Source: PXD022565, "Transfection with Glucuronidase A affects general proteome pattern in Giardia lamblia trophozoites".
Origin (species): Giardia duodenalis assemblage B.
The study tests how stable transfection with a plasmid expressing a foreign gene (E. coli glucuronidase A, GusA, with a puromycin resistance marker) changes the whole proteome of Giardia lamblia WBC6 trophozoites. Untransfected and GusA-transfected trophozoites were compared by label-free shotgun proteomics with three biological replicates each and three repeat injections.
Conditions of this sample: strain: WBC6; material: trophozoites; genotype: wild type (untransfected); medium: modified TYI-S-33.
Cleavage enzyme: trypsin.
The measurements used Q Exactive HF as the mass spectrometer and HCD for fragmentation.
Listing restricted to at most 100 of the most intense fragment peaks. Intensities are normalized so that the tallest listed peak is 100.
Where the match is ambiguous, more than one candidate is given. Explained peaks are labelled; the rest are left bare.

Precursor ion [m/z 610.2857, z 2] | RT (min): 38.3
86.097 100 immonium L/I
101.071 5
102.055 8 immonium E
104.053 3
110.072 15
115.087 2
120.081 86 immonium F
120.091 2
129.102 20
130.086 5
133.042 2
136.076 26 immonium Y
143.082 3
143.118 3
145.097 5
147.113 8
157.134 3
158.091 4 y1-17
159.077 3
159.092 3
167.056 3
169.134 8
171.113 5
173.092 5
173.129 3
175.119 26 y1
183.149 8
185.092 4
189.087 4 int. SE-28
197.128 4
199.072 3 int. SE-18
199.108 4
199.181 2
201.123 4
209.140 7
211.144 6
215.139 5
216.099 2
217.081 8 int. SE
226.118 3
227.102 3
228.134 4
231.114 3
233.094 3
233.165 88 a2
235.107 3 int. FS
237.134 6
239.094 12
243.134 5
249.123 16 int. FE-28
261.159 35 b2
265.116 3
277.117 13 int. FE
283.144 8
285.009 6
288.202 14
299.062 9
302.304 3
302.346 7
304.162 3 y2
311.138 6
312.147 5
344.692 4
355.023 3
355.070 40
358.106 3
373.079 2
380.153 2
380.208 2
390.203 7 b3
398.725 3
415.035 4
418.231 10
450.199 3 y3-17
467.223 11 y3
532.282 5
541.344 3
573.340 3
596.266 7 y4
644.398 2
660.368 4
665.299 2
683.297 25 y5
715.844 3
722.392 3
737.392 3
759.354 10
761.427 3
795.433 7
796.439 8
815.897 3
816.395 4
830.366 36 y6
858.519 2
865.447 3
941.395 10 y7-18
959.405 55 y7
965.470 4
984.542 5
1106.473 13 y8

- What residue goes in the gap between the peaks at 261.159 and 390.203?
  The gap is 129.044, which matches glutamate (E), residue mass 129.043.

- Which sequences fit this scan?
  LFEFSEYER
How sure: confident

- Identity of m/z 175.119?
  m/z: 175.119 | Ion: y1 | Description: the last residue (R), charge 1+